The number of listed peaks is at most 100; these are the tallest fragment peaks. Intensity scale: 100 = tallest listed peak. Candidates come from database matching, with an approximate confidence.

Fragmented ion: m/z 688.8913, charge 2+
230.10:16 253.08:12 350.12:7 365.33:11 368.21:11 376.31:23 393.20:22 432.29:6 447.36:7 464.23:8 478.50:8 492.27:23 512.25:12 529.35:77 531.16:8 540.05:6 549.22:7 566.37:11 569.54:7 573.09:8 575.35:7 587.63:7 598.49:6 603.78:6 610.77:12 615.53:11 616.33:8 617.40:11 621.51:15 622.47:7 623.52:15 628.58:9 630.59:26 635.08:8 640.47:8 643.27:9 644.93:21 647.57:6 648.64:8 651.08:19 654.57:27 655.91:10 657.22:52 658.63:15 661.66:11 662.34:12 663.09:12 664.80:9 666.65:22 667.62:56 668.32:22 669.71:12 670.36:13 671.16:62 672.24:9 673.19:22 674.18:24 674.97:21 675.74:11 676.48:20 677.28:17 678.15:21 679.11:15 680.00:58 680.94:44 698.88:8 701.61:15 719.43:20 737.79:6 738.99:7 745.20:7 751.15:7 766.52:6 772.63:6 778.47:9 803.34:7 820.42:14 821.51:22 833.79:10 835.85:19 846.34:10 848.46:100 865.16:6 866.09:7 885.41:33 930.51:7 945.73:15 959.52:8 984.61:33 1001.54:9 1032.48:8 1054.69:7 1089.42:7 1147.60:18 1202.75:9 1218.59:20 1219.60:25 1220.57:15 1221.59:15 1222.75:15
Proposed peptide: [TMT6plex]-YVGK[Acetyl]EPSGLR
Assignment confidence: confident, 99%
Other candidates: none close
Modifications: a TMT 6/10/11-plex tag on the N-terminus and acetylation on K4 | Formula: C59[13C]4H102N15[15N]O18 | Theoretical neutral mass: 1375.7663 Da | Share of listed intensity explained: 27% | Bond coverage: 9 of 9 | Source protein: Glutaminase kidney isoform, mitochondrial (GLS, O94925)
Labelled peaks: [(432.29, "y4"), (529.35, "y5"), (885.41, "y8"), (984.61, "y9"), (393.20, "b1"), (492.27, "b2"), (549.22, "b3"), (719.43, "b4"), (848.46, "b5"), (1032.48, "b7"), (1089.42, "b8"), (1202.75, "b9"), (512.25, "y5-17"), (640.47, "y6-18"), (531.16, "b3-18"), (464.23, "a2"), (680.00, "precursor-18^2")]

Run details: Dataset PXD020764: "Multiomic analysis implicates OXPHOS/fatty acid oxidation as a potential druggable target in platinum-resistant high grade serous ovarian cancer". Sample organism: Homo sapiens. Recorded for this sample: material: cells; health: high grade serous ovarian cancer; extract: acetyl-lysine peptide enrichment (acetylome); multiplexed conditions: cell line pairs (platinum-sensitive and resistant), carboplatin 8 h, 24 h or vehicle, plus bridge channel. Digestion was done with trypsin. Mass spectrometer Orbitrap Fusion, fragmentation CID. Fragment m/z values are accurate only to about 0.5.